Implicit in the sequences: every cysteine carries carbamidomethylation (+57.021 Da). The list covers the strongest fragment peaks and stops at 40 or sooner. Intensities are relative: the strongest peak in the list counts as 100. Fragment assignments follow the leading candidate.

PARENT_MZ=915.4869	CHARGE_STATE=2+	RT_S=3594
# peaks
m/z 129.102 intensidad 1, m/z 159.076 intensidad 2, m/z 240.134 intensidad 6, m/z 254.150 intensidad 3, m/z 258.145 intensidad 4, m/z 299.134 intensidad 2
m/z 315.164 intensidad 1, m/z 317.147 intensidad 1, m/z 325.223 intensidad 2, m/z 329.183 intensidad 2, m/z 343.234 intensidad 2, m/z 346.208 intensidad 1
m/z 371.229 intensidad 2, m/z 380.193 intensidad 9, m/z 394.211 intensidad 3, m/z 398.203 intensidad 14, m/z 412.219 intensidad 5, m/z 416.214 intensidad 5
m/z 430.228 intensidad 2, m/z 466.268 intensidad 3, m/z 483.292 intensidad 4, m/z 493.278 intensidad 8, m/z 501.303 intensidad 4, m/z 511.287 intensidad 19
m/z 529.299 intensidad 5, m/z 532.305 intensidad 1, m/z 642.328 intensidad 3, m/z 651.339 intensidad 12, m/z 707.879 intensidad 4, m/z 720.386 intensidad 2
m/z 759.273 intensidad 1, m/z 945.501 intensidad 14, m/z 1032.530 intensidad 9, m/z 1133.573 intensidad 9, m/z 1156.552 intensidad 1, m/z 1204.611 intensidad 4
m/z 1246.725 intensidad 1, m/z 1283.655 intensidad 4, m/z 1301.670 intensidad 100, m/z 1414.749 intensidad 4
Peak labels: 346.21 is y3 +QAK; 532.31 is y5 +SV; 720.39 is y7 +ST; 945.50 is y9 +PQ; 1032.53 is y10 +S; 1133.57 is y11 +T; 1204.61 is y12 +A; 1301.67 is y13 +P; 651.34 is y13 2+; 1414.75 is y14 +L; 707.88 is y14 2+; 159.08 is b2 +SA; 258.15 is b3 +V; 315.16 is b4 +G; 416.21 is b5 +T; 529.30 is b6 +L; 129.10 is y1-H2O; 329.18 is y3-NH3; 1283.66 is y13-H2O; 642.33 is y13-H2O 2+; 240.13 is b3-H2O; 398.20 is b5-H2O; 511.29 is b6-H2O; 501.30 is a6; 299.13 is internal QST-H2O; 317.15 is internal QST; 371.23 is internal VGTL
Hits:
1) SAVGTLPATSPQSTSVQAK, 0.99
PTMs: none; Formula: C77H132N22O29; Theoretical neutral mass: 1828.9531 Da; Precursor error: +3.4 ppm; Matched intensity: 84%; Source protein: Treacle protein (TCOF1, Q13428); Residues: 1102-1120; Order taken from the database: S1-A2, P11-Q12, S13-T14, S15-V16, Q17-K19

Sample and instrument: organism=Homo sapiens. Experimental condition: strain: HEK293T; material: cells. Method used for fragmentation: HCD.